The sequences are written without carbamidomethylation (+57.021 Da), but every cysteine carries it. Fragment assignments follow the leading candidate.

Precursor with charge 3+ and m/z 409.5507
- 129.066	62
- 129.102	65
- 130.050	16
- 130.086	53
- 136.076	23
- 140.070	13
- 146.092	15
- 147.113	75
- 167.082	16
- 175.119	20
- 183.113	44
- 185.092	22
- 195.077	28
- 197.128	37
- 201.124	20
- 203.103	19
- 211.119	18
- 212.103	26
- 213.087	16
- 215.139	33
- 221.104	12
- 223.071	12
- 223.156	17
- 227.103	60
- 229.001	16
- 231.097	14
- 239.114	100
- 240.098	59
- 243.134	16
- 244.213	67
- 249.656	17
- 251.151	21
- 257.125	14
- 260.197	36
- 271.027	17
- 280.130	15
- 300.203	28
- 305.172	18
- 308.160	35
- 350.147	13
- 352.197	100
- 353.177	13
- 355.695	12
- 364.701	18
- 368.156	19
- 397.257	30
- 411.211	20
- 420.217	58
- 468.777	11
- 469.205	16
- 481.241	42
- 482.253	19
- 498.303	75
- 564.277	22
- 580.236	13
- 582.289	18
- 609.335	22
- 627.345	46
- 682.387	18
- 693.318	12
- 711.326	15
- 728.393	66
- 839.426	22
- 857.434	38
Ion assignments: 147.113 is y1 +K; 260.197 is y2 +I; 397.257 is y3 +H; 498.303 is y4 +T; 249.656 is y4++; 627.345 is y5 +E; 728.393 is y6 +T; 364.701 is y6++; 857.434 is y7 +E; 257.125 is b2 +QQ; 129.102 is y1-H2O; 130.086 is y1-NH3; 609.335 is y5-H2O; 305.172 is y5-H2O++; 355.695 is y6-H2O++; 839.426 is y7-H2O; 420.217 is y7-H2O++; 239.114 is b2-H2O; 240.098 is b2-NH3; 352.197 is b3-H2O; 481.241 is b4-H2O; 582.289 is b5-H2O; 711.326 is b6-H2O; 203.103 is internal ET-CO; 213.087 is internal ET-H2O; 215.139 is internal IE-CO; 223.156 is internal HI-CO; 231.097 is internal ET; 243.134 is internal IE; 251.151 is internal HI; 350.147 is internal ETH-H2O; 368.156 is internal ETH; 469.205 is internal TETH
Best match: QQIETETHIK
Chance of being right: 0.99
Modified residues: none
Formula: C52H87N15O19
Monoisotopic mass: 1225.6303 Da
Precursor error: +0.0 ppm
Intensity explained: 61%
Organism: Entamoeba histolytica
Order not shown by the fragments: none

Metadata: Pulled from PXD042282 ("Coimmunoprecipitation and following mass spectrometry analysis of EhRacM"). The sample comes from Entamoeba histolytica HM-1:IMSS. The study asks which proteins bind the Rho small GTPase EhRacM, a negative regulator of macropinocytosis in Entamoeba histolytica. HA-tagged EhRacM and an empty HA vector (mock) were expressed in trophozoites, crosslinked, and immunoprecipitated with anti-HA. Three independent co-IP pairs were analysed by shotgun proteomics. Recorded for this sample: strain: HM-1:IMSS; material: trophozoites; genotype: empty vector (pEhEx-HA mock); treatment: DSP crosslinking; medium: BIS medium; extract: anti-HA co-immunoprecipitation eluate. For digestion, trypsin was used. The mass spectrometer was Orbitrap Fusion Lumos.